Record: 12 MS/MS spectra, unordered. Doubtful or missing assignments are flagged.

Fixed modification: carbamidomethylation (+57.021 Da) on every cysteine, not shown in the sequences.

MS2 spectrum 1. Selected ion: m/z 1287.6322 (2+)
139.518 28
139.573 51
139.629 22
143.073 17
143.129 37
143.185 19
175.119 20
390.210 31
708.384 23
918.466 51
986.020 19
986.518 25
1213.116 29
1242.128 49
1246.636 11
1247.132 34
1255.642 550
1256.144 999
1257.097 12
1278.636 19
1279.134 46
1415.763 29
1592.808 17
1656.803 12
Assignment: M(ox)QQAEQALQDILRDAQISEGASR [60%]
Peak assignments:
139.518 28 <n/a>
139.573 51 <n/a>
139.629 22 <n/a>
143.073 17 <n/a>
143.129 37 <n/a>
143.185 19 <n/a>
175.119 20 <y1>
390.210 31 <y4>
708.384 23 <y13 2+>
918.466 51 <y9>
986.020 19 <y18 2+>
986.518 25 <y18 2+ isotope>
1213.116 29 <n/a>
1242.128 49 <n/a>
1246.636 11 <n/a>
1247.132 34 <n/a>
1255.642 550 <p-CH4SO 2+>
1256.144 999 <p-CH4SO 2+ isotope>
1257.097 12 <n/a>
1278.636 19 <p-H2O 2+>
1279.134 46 <p-H2O 2+ isotope>
1415.763 29 <y13>
1592.808 17 <b14-CH4SO>
1656.803 12 <b14>

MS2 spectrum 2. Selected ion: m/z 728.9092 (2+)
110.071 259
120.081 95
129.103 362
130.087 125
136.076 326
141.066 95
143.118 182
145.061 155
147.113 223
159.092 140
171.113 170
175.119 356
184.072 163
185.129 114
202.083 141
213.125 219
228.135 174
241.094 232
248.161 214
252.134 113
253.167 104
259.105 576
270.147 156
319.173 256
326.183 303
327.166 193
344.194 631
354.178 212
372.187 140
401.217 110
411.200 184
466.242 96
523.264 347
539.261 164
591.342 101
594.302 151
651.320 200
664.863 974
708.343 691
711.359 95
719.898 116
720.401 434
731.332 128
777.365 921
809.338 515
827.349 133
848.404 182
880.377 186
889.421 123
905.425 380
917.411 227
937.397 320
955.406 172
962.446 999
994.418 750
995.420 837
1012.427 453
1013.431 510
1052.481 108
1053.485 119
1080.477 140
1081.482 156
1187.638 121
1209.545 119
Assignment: LREAIAELEREK [90%]
Modifications: none
Source protein: Plectin (PLEC, Q15149)
Residues: 2585-2596
Order not shown by the fragments: L1-R2, E3-R10
Peak assignments:
110.071 259 <n/a>
120.081 95 <n/a>
129.103 362 <y1-H2O>
130.087 125 <y1-NH3>
136.076 326 <n/a>
141.066 95 <n/a>
143.118 182 <n/a>
145.061 155 <n/a>
147.113 223 <y1>
159.092 140 <n/a>
171.113 170 <n/a>
175.119 356 <n/a>
184.072 163 <n/a>
185.129 114 <n/a>
202.083 141 <n/a>
213.125 219 <n/a>
228.135 174 <n/a>
241.094 232 <n/a>
248.161 214 <n/a>
252.134 113 <n/a>
253.167 104 <b2-NH3>
259.105 576 <n/a>
270.147 156 <n/a>
319.173 256 <n/a>
326.183 303 <n/a>
327.166 193 <n/a>
344.194 631 <n/a>
354.178 212 <n/a>
372.187 140 <n/a>
401.217 110 <n/a>
411.200 184 <n/a>
466.242 96 <n/a>
523.264 347 <n/a>
539.261 164 <n/a>
591.342 101 <b10 2+>
594.302 151 <n/a>
651.320 200 <n/a>
664.863 974 <n/a>
708.343 691 <n/a>
711.359 95 <n/a>
719.898 116 <p-H2O 2+>
720.401 434 <p-NH3 2+>
731.332 128 <n/a>
777.365 921 <n/a>
809.338 515 <n/a>
827.349 133 <n/a>
848.404 182 <n/a>
880.377 186 <n/a>
889.421 123 <n/a>
905.425 380 <n/a>
917.411 227 <n/a>
937.397 320 <n/a>
955.406 172 <n/a>
962.446 999 <n/a>
994.418 750 <n/a>
995.420 837 <n/a>
1012.427 453 <n/a>
1013.431 510 <n/a>
1052.481 108 <n/a>
1053.485 119 <n/a>
1080.477 140 <n/a>
1081.482 156 <n/a>
1187.638 121 <y10>
1209.545 119 <n/a>

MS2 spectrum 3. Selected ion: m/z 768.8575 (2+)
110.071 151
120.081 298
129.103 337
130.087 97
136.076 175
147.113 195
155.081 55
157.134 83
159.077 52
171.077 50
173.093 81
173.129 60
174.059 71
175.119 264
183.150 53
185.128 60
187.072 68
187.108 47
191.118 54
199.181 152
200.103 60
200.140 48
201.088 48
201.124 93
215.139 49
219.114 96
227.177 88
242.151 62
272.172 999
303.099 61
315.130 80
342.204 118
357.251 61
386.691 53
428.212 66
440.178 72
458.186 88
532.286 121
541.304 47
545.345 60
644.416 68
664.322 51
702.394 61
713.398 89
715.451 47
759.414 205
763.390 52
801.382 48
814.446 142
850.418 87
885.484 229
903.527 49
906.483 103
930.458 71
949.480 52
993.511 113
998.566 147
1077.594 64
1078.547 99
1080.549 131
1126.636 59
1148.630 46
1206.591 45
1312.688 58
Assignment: (ac)-MEVM(ox)NLM(ox)EQPIK [90%]
Modifications: acetylation on the N-terminus, oxidation on M4 and oxidation on M7
Source protein: Junction plakoglobin (JUP, P14923)
Residues: 1-12
Order not shown by the fragments: V3-Q9, P10-I11
Peak assignments:
110.071 151 <n/a>
120.081 298 <n/a>
129.103 337 <y1-H2O>
130.087 97 <y1-NH3>
136.076 175 <n/a>
147.113 195 <y1>
155.081 55 <n/a>
157.134 83 <n/a>
159.077 52 <n/a>
171.077 50 <n/a>
173.093 81 <n/a>
173.129 60 <n/a>
174.059 71 <b1>
175.119 264 <n/a>
183.150 53 <n/a>
185.128 60 <n/a>
187.072 68 <n/a>
187.108 47 <n/a>
191.118 54 <n/a>
199.181 152 <n/a>
200.103 60 <n/a>
200.140 48 <n/a>
201.088 48 <n/a>
201.124 93 <n/a>
215.139 49 <n/a>
219.114 96 <n/a>
227.177 88 <n/a>
242.151 62 <n/a>
272.172 999 <n/a>
303.099 61 <b2>
315.130 80 <n/a>
342.204 118 <n/a>
357.251 61 <y3>
386.691 53 <n/a>
428.212 66 <n/a>
440.178 72 <n/a>
458.186 88 <n/a>
532.286 121 <n/a>
541.304 47 <n/a>
545.345 60 <n/a>
644.416 68 <n/a>
664.322 51 <n/a>
702.394 61 <n/a>
713.398 89 <n/a>
715.451 47 <n/a>
759.414 205 <n/a>
763.390 52 <n/a>
801.382 48 <n/a>
814.446 142 <n/a>
850.418 87 <n/a>
885.484 229 <n/a>
903.527 49 <n/a>
906.483 103 <n/a>
930.458 71 <n/a>
949.480 52 <n/a>
993.511 113 <n/a>
998.566 147 <n/a>
1077.594 64 <n/a>
1078.547 99 <n/a>
1080.549 131 <n/a>
1126.636 59 <n/a>
1148.630 46 <n/a>
1206.591 45 <n/a>
1312.688 58 <n/a>

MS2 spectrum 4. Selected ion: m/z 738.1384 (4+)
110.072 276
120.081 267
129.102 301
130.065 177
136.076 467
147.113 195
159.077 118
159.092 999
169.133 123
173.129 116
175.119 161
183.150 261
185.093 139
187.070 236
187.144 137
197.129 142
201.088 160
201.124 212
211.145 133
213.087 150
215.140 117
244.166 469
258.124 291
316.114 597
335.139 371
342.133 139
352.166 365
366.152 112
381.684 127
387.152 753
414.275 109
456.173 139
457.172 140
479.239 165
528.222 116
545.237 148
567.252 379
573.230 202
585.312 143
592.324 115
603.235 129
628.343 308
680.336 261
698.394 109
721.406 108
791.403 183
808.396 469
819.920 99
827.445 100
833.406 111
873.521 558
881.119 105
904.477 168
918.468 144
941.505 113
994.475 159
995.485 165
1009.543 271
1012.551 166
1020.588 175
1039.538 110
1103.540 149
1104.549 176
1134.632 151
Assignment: VPLADMPHAPIGLYFDTVADKIHSVSR [90%]
Modifications: none
Source protein: Dual specificity protein phosphatase 14 (DUSP14, O95147)
Residues: 76-102
Order not shown by the fragments: V1-P2, L3-A9, P10-I11, G12-V18, D20-K21, H23-S26
Peak assignments:
110.072 276 <imm. H>
120.081 267 <imm. F>
129.102 301 <n/a>
130.065 177 <n/a>
136.076 467 <imm. Y>
147.113 195 <n/a>
159.077 118 <n/a>
159.092 999 <n/a>
169.133 123 <a2>
173.129 116 <n/a>
175.119 161 <y1>
183.150 261 <n/a>
185.093 139 <n/a>
187.070 236 <n/a>
187.144 137 <n/a>
197.129 142 <b2>
201.088 160 <n/a>
201.124 212 <n/a>
211.145 133 <n/a>
213.087 150 <n/a>
215.140 117 <n/a>
244.166 469 <n/a>
258.124 291 <n/a>
316.114 597 <n/a>
335.139 371 <n/a>
342.133 139 <n/a>
352.166 365 <n/a>
366.152 112 <n/a>
381.684 127 <n/a>
387.152 753 <n/a>
414.275 109 <n/a>
456.173 139 <n/a>
457.172 140 <n/a>
479.239 165 <n/a>
528.222 116 <n/a>
545.237 148 <n/a>
567.252 379 <n/a>
573.230 202 <n/a>
585.312 143 <y5>
592.324 115 <n/a>
603.235 129 <n/a>
628.343 308 <n/a>
680.336 261 <n/a>
698.394 109 <y6>
721.406 108 <n/a>
791.403 183 <n/a>
808.396 469 <n/a>
819.920 99 <n/a>
827.445 100 <n/a>
833.406 111 <n/a>
873.521 558 <n/a>
881.119 105 <n/a>
904.477 168 <y16 2+>
918.468 144 <y25 3+>
941.505 113 <y8>
994.475 159 <n/a>
995.485 165 <n/a>
1009.543 271 <y18 2+>
1012.551 166 <y9>
1020.588 175 <n/a>
1039.538 110 <n/a>
1103.540 149 <n/a>
1104.549 176 <n/a>
1134.632 151 <n/a>

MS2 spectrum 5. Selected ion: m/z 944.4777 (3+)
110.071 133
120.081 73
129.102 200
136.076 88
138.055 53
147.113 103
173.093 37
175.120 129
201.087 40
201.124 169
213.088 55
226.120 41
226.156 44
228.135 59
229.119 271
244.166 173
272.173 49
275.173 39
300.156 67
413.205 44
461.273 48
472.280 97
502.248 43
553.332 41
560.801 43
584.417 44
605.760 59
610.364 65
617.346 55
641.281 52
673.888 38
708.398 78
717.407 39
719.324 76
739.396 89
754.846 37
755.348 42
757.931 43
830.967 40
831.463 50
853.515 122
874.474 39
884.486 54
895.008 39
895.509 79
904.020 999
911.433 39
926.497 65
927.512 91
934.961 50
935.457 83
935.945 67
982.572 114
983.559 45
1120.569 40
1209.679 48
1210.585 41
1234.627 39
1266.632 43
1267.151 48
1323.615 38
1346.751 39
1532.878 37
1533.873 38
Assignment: VEAPSLDVHM(ox)DSPDINIEGPDVKIPK [90%]
Modifications: oxidation on M10
Source protein: Neuroblast differentiation-associated protein AHNAK (AHNAK, Q09666)
Residues: 4949-4974
Order not shown by the fragments: V1-E2, P4-I15, N16-I17, G19-D21, V22-I24
Peak assignments:
110.071 133 <imm. H>
120.081 73 <n/a>
129.102 200 <y1-H2O>
136.076 88 <n/a>
138.055 53 <n/a>
147.113 103 <y1>
173.093 37 <n/a>
175.120 129 <n/a>
201.087 40 <n/a>
201.124 169 <a2>
213.088 55 <n/a>
226.120 41 <n/a>
226.156 44 <y2-H2O>
228.135 59 <n/a>
229.119 271 <b2>
244.166 173 <y2>
272.173 49 <n/a>
275.173 39 <n/a>
300.156 67 <b3>
413.205 44 <int(PSLD)>
461.273 48 <n/a>
472.280 97 <n/a>
502.248 43 <n/a>
553.332 41 <int(PDVKI)>
560.801 43 <n/a>
584.417 44 <y5>
605.760 59 <n/a>
610.364 65 <n/a>
617.346 55 <n/a>
641.281 52 <n/a>
673.888 38 <n/a>
708.398 78 <n/a>
717.407 39 <n/a>
719.324 76 <n/a>
739.396 89 <n/a>
754.846 37 <n/a>
755.348 42 <n/a>
757.931 43 <n/a>
830.967 40 <n/a>
831.463 50 <n/a>
853.515 122 <y8>
874.474 39 <n/a>
884.486 54 <n/a>
895.008 39 <n/a>
895.509 79 <n/a>
904.020 999 <n/a>
911.433 39 <n/a>
926.497 65 <n/a>
927.512 91 <n/a>
934.961 50 <n/a>
935.457 83 <n/a>
935.945 67 <n/a>
982.572 114 <y9>
983.559 45 <n/a>
1120.569 40 <n/a>
1209.679 48 <y11>
1210.585 41 <n/a>
1234.627 39 <n/a>
1266.632 43 <y23 2+>
1267.151 48 <n/a>
1323.615 38 <n/a>
1346.751 39 <n/a>
1532.878 37 <n/a>
1533.873 38 <n/a>

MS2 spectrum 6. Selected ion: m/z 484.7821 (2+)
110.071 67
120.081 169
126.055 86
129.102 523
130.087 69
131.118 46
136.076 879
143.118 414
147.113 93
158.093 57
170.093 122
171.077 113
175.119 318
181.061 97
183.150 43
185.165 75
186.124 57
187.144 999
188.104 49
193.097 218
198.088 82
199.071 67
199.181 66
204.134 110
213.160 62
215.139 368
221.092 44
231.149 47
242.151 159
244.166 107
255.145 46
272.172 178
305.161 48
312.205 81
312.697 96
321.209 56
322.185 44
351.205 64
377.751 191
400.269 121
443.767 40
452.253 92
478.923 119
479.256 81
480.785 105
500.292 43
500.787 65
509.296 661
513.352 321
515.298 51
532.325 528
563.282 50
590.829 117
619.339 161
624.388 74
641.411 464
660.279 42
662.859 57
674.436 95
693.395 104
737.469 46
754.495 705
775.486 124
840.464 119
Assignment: KFIQTFGK [90%]
Modifications: none
Source protein: DNA-dependent protein kinase catalytic subunit (PRKDC, P78527)
Residues: 3631-3638
Order not shown by the fragments: I3-Q4
Peak assignments:
110.071 67 <n/a>
120.081 169 <imm. F>
126.055 86 <n/a>
129.102 523 <y1-H2O>
130.087 69 <y1-NH3>
131.118 46 <n/a>
136.076 879 <n/a>
143.118 414 <n/a>
147.113 93 <y1>
158.093 57 <n/a>
170.093 122 <n/a>
171.077 113 <n/a>
175.119 318 <n/a>
181.061 97 <n/a>
183.150 43 <n/a>
185.165 75 <n/a>
186.124 57 <y2-H2O>
187.144 999 <n/a>
188.104 49 <n/a>
193.097 218 <n/a>
198.088 82 <n/a>
199.071 67 <n/a>
199.181 66 <n/a>
204.134 110 <y2>
213.160 62 <n/a>
215.139 368 <n/a>
221.092 44 <n/a>
231.149 47 <n/a>
242.151 159 <n/a>
244.166 107 <n/a>
255.145 46 <n/a>
272.172 178 <n/a>
305.161 48 <n/a>
312.205 81 <n/a>
312.697 96 <n/a>
321.209 56 <n/a>
322.185 44 <n/a>
351.205 64 <y3>
377.751 191 <n/a>
400.269 121 <n/a>
443.767 40 <n/a>
452.253 92 <y4>
478.923 119 <n/a>
479.256 81 <n/a>
480.785 105 <n/a>
500.292 43 <b4-NH3>
500.787 65 <n/a>
509.296 661 <n/a>
513.352 321 <n/a>
515.298 51 <n/a>
532.325 528 <n/a>
563.282 50 <y5-NH3>
590.829 117 <n/a>
619.339 161 <n/a>
624.388 74 <n/a>
641.411 464 <n/a>
660.279 42 <n/a>
662.859 57 <n/a>
674.436 95 <n/a>
693.395 104 <y6>
737.469 46 <n/a>
754.495 705 <n/a>
775.486 124 <n/a>
840.464 119 <y7>

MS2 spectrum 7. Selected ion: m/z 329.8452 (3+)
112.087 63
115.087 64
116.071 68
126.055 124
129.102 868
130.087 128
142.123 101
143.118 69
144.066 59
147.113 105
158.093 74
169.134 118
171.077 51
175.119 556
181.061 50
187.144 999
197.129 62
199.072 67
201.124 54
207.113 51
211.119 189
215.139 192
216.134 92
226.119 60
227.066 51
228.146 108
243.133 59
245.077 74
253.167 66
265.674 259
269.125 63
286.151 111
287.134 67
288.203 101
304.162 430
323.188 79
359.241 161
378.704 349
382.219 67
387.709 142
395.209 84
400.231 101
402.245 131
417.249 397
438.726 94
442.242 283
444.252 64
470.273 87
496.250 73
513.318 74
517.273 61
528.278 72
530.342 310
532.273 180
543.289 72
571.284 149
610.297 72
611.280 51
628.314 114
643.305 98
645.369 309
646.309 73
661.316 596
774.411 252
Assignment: ARVDELER [99%]
Modifications: none
Source protein: Collagen alpha-1(XVII) chain (COL17A1, Q9UMD9)
Residues: 497-504
Order not shown by the fragments: A1-R2
Peak assignments:
112.087 63 <imm. R-NH3>
115.087 64 <n/a>
116.071 68 <n/a>
126.055 124 <n/a>
129.102 868 <n/a>
130.087 128 <n/a>
142.123 101 <n/a>
143.118 69 <n/a>
144.066 59 <n/a>
147.113 105 <n/a>
158.093 74 <y1-NH3>
169.134 118 <n/a>
171.077 51 <n/a>
175.119 556 <y1>
181.061 50 <n/a>
187.144 999 <n/a>
197.129 62 <n/a>
199.072 67 <n/a>
201.124 54 <n/a>
207.113 51 <n/a>
211.119 189 <b2-NH3>
215.139 192 <n/a>
216.134 92 <n/a>
226.119 60 <n/a>
227.066 51 <n/a>
228.146 108 <b2>
243.133 59 <n/a>
245.077 74 <n/a>
253.167 66 <n/a>
265.674 259 <n/a>
269.125 63 <n/a>
286.151 111 <y2-H2O>
287.134 67 <y2-NH3>
288.203 101 <n/a>
304.162 430 <y2>
323.188 79 <n/a>
359.241 161 <n/a>
378.704 349 <n/a>
382.219 67 <n/a>
387.709 142 <n/a>
395.209 84 <n/a>
400.231 101 <n/a>
402.245 131 <n/a>
417.249 397 <y3>
438.726 94 <n/a>
442.242 283 <b4>
444.252 64 <n/a>
470.273 87 <n/a>
496.250 73 <n/a>
513.318 74 <n/a>
517.273 61 <n/a>
528.278 72 <y4-H2O>
530.342 310 <n/a>
532.273 180 <n/a>
543.289 72 <a5>
571.284 149 <b5>
610.297 72 <n/a>
611.280 51 <n/a>
628.314 114 <n/a>
643.305 98 <y5-H2O>
645.369 309 <n/a>
646.309 73 <n/a>
661.316 596 <y5>
774.411 252 <n/a>

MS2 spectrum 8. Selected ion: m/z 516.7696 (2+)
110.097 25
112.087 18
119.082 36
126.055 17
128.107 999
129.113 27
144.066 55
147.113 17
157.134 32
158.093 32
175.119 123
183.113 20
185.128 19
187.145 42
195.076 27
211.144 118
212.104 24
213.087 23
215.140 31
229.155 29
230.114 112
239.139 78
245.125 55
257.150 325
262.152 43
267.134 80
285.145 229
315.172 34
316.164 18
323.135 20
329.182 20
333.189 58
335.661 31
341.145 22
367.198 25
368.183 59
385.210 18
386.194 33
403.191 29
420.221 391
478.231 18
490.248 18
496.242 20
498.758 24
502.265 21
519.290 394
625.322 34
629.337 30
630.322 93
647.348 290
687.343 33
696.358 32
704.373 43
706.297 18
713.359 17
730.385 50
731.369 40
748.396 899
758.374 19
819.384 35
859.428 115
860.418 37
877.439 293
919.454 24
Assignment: SISPEVSASR [99%]
Modifications: none
Source protein: Little elongation complex subunit 1 (ICE1, Q9Y2F5)
Residues: 923-932
Order not shown by the fragments: S1-P4
Peak assignments:
110.097 25 <n/a>
112.087 18 <imm. R-NH3>
119.082 36 <n/a>
126.055 17 <n/a>
128.107 999 <n/a>
129.113 27 <imm. R>
144.066 55 <n/a>
147.113 17 <n/a>
157.134 32 <n/a>
158.093 32 <y1-NH3>
175.119 123 <y1>
183.113 20 <b2-H2O>
185.128 19 <n/a>
187.145 42 <n/a>
195.076 27 <n/a>
211.144 118 <n/a>
212.104 24 <n/a>
213.087 23 <n/a>
215.140 31 <n/a>
229.155 29 <n/a>
230.114 112 <n/a>
239.139 78 <n/a>
245.125 55 <y2-NH3>
257.150 325 <n/a>
262.152 43 <y2>
267.134 80 <n/a>
285.145 229 <n/a>
315.172 34 <n/a>
316.164 18 <y3-NH3>
323.135 20 <n/a>
329.182 20 <n/a>
333.189 58 <y3>
335.661 31 <n/a>
341.145 22 <n/a>
367.198 25 <b4-H2O>
368.183 59 <n/a>
385.210 18 <b4>
386.194 33 <n/a>
403.191 29 <y4-NH3>
420.221 391 <y4>
478.231 18 <n/a>
490.248 18 <n/a>
496.242 20 <b5-H2O>
498.758 24 <n/a>
502.265 21 <y5-NH3>
519.290 394 <y5>
625.322 34 <n/a>
629.337 30 <n/a>
630.322 93 <y6-H2O>
647.348 290 <n/a>
687.343 33 <n/a>
696.358 32 <n/a>
704.373 43 <n/a>
706.297 18 <n/a>
713.359 17 <n/a>
730.385 50 <n/a>
731.369 40 <n/a>
748.396 899 <n/a>
758.374 19 <n/a>
819.384 35 <n/a>
859.428 115 <n/a>
860.418 37 <n/a>
877.439 293 <n/a>
919.454 24 <n/a>

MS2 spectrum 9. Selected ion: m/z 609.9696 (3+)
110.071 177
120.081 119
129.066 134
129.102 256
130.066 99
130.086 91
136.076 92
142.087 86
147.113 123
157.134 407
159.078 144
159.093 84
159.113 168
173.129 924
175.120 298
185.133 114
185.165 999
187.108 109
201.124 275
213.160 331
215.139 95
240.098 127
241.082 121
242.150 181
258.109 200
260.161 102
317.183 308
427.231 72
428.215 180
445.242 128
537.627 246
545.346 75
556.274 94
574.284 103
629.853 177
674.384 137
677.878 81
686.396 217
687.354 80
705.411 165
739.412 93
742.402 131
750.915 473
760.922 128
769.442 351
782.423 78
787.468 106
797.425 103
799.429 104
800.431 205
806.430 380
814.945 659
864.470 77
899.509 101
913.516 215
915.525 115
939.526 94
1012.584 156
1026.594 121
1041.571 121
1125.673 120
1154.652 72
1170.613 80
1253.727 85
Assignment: AITDNDMQSILDLHNK [60%]
Peak assignments:
110.071 177 <imm. H>
120.081 119 <n/a>
129.066 134 <n/a>
129.102 256 <y1-H2O>
130.066 99 <n/a>
130.086 91 <y1-NH3>
136.076 92 <n/a>
142.087 86 <n/a>
147.113 123 <y1>
157.134 407 <a2>
159.078 144 <n/a>
159.093 84 <n/a>
159.113 168 <n/a>
173.129 924 <n/a>
175.120 298 <n/a>
185.133 114 <n/a>
185.165 999 <n/a>
187.108 109 <n/a>
201.124 275 <n/a>
213.160 331 <n/a>
215.139 95 <n/a>
240.098 127 <n/a>
241.082 121 <n/a>
242.150 181 <n/a>
258.109 200 <n/a>
260.161 102 <n/a>
317.183 308 <n/a>
427.231 72 <n/a>
428.215 180 <n/a>
445.242 128 <n/a>
537.627 246 <n/a>
545.346 75 <n/a>
556.274 94 <n/a>
574.284 103 <n/a>
629.853 177 <n/a>
674.384 137 <n/a>
677.878 81 <n/a>
686.396 217 <n/a>
687.354 80 <n/a>
705.411 165 <n/a>
739.412 93 <y6>
742.402 131 <n/a>
750.915 473 <n/a>
760.922 128 <n/a>
769.442 351 <n/a>
782.423 78 <n/a>
787.468 106 <n/a>
797.425 103 <n/a>
799.429 104 <n/a>
800.431 205 <n/a>
806.430 380 <n/a>
814.945 659 <n/a>
864.470 77 <n/a>
899.509 101 <n/a>
913.516 215 <n/a>
915.525 115 <n/a>
939.526 94 <y8>
1012.584 156 <n/a>
1026.594 121 <n/a>
1041.571 121 <n/a>
1125.673 120 <n/a>
1154.652 72 <n/a>
1170.613 80 <n/a>
1253.727 85 <n/a>

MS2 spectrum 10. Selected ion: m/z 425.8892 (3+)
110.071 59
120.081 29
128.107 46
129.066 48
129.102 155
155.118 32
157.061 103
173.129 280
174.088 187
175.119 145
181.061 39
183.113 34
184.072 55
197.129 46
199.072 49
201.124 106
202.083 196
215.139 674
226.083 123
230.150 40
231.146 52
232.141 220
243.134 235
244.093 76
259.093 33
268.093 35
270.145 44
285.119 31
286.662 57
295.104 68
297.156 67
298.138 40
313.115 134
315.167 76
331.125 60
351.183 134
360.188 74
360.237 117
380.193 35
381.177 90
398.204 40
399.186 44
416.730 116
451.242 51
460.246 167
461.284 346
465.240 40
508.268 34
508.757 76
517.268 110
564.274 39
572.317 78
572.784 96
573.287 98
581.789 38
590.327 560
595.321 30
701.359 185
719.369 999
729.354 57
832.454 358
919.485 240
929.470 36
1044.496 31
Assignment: ELNSVASELSAR [45%]
Peak assignments:
110.071 59 <n/a>
120.081 29 <n/a>
128.107 46 <n/a>
129.066 48 <n/a>
129.102 155 <n/a>
155.118 32 <n/a>
157.061 103 <n/a>
173.129 280 <n/a>
174.088 187 <n/a>
175.119 145 <y1>
181.061 39 <n/a>
183.113 34 <n/a>
184.072 55 <n/a>
197.129 46 <n/a>
199.072 49 <n/a>
201.124 106 <n/a>
202.083 196 <n/a>
215.139 674 <a2>
226.083 123 <n/a>
230.150 40 <n/a>
231.146 52 <n/a>
232.141 220 <n/a>
243.134 235 <b2>
244.093 76 <n/a>
259.093 33 <n/a>
268.093 35 <n/a>
270.145 44 <n/a>
285.119 31 <n/a>
286.662 57 <n/a>
295.104 68 <n/a>
297.156 67 <int(LNS-H2O)>
298.138 40 <n/a>
313.115 134 <n/a>
315.167 76 <int(LNS)>
331.125 60 <n/a>
351.183 134 <n/a>
360.188 74 <n/a>
360.237 117 <n/a>
380.193 35 <n/a>
381.177 90 <n/a>
398.204 40 <n/a>
399.186 44 <n/a>
416.730 116 <y8 2+>
451.242 51 <y9-H2O 2+>
460.246 167 <y9 2+>
461.284 346 <n/a>
465.240 40 <n/a>
508.268 34 <y10-H2O 2+>
508.757 76 <y10-NH3 2+>
517.268 110 <y10 2+>
564.274 39 <n/a>
572.317 78 <n/a>
572.784 96 <n/a>
573.287 98 <n/a>
581.789 38 <n/a>
590.327 560 <n/a>
595.321 30 <n/a>
701.359 185 <n/a>
719.369 999 <n/a>
729.354 57 <n/a>
832.454 358 <y8>
919.485 240 <y9>
929.470 36 <n/a>
1044.496 31 <n/a>

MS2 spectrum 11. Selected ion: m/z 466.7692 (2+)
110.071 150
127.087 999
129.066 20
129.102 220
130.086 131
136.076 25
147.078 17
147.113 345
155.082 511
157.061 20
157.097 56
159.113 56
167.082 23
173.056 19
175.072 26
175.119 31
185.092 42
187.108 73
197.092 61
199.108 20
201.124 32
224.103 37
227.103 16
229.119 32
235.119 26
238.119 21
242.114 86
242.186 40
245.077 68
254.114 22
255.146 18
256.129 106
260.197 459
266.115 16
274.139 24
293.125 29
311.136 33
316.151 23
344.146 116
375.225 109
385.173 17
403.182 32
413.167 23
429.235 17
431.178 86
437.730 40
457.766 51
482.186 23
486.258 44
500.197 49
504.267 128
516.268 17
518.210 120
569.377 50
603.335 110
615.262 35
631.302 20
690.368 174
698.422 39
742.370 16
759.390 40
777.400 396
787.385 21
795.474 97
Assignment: HPEALLPR [90%]
Modifications: none
Source protein: ADAMTS-like protein 4 (ADAMTSL4, Q6UY14)
Residues: 91-98
Order not shown by the fragments: A4-P7
Peak assignments:
110.071 150 <imm. H>
127.087 999 <n/a>
129.066 20 <n/a>
129.102 220 <n/a>
130.086 131 <n/a>
136.076 25 <n/a>
147.078 17 <n/a>
147.113 345 <n/a>
155.082 511 <n/a>
157.061 20 <n/a>
157.097 56 <n/a>
159.113 56 <n/a>
167.082 23 <n/a>
173.056 19 <n/a>
175.072 26 <n/a>
175.119 31 <y1>
185.092 42 <n/a>
187.108 73 <n/a>
197.092 61 <n/a>
199.108 20 <n/a>
201.124 32 <n/a>
224.103 37 <n/a>
227.103 16 <n/a>
229.119 32 <n/a>
235.119 26 <b2>
238.119 21 <n/a>
242.114 86 <n/a>
242.186 40 <n/a>
245.077 68 <n/a>
254.114 22 <n/a>
255.146 18 <y2-NH3>
256.129 106 <n/a>
260.197 459 <n/a>
266.115 16 <n/a>
274.139 24 <n/a>
293.125 29 <n/a>
311.136 33 <n/a>
316.151 23 <n/a>
344.146 116 <n/a>
375.225 109 <n/a>
385.173 17 <n/a>
403.182 32 <n/a>
413.167 23 <n/a>
429.235 17 <n/a>
431.178 86 <n/a>
437.730 40 <n/a>
457.766 51 <p-H2O 2+>
482.186 23 <n/a>
486.258 44 <n/a>
500.197 49 <n/a>
504.267 128 <n/a>
516.268 17 <n/a>
518.210 120 <n/a>
569.377 50 <y5>
603.335 110 <n/a>
615.262 35 <n/a>
631.302 20 <n/a>
690.368 174 <n/a>
698.422 39 <y6>
742.370 16 <n/a>
759.390 40 <n/a>
777.400 396 <n/a>
787.385 21 <n/a>
795.474 97 <y7>

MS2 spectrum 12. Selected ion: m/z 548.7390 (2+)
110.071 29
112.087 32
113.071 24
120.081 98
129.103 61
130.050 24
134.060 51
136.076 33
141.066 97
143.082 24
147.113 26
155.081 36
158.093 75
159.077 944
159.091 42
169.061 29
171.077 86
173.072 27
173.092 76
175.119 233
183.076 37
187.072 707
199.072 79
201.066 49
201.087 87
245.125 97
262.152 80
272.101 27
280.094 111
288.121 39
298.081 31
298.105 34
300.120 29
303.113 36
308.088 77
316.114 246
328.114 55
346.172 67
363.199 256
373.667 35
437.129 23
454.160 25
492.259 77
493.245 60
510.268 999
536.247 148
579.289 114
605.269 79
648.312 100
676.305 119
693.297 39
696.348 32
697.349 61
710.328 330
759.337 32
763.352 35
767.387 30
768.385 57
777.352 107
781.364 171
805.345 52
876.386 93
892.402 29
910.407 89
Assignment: EGEDEHPQR [70%]
Peak assignments:
110.071 29 <imm. H>
112.087 32 <imm. R-NH3>
113.071 24 <n/a>
120.081 98 <n/a>
129.103 61 <n/a>
130.050 24 <n/a>
134.060 51 <n/a>
136.076 33 <n/a>
141.066 97 <n/a>
143.082 24 <n/a>
147.113 26 <n/a>
155.081 36 <n/a>
158.093 75 <y1-NH3>
159.077 944 <a2>
159.091 42 <n/a>
169.061 29 <b2-H2O>
171.077 86 <n/a>
173.072 27 <n/a>
173.092 76 <n/a>
175.119 233 <y1>
183.076 37 <n/a>
187.072 707 <b2>
199.072 79 <n/a>
201.066 49 <n/a>
201.087 87 <n/a>
245.125 97 <n/a>
262.152 80 <n/a>
272.101 27 <n/a>
280.094 111 <n/a>
288.121 39 <a3>
298.081 31 <n/a>
298.105 34 <b3-H2O>
300.120 29 <n/a>
303.113 36 <n/a>
308.088 77 <n/a>
316.114 246 <b3>
328.114 55 <n/a>
346.172 67 <n/a>
363.199 256 <n/a>
373.667 35 <n/a>
437.129 23 <n/a>
454.160 25 <n/a>
492.259 77 <n/a>
493.245 60 <n/a>
510.268 999 <n/a>
536.247 148 <n/a>
579.289 114 <n/a>
605.269 79 <n/a>
648.312 100 <n/a>
676.305 119 <n/a>
693.297 39 <n/a>
696.348 32 <n/a>
697.349 61 <n/a>
710.328 330 <n/a>
759.337 32 <n/a>
763.352 35 <y6-H2O>
767.387 30 <n/a>
768.385 57 <n/a>
777.352 107 <n/a>
781.364 171 <y6>
805.345 52 <n/a>
876.386 93 <n/a>
892.402 29 <n/a>
910.407 89 <y7>

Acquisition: The sample material stems from Homo sapiens. Enzymatic digestion was performed using trypsin. MS instrument: Q Exactive HF.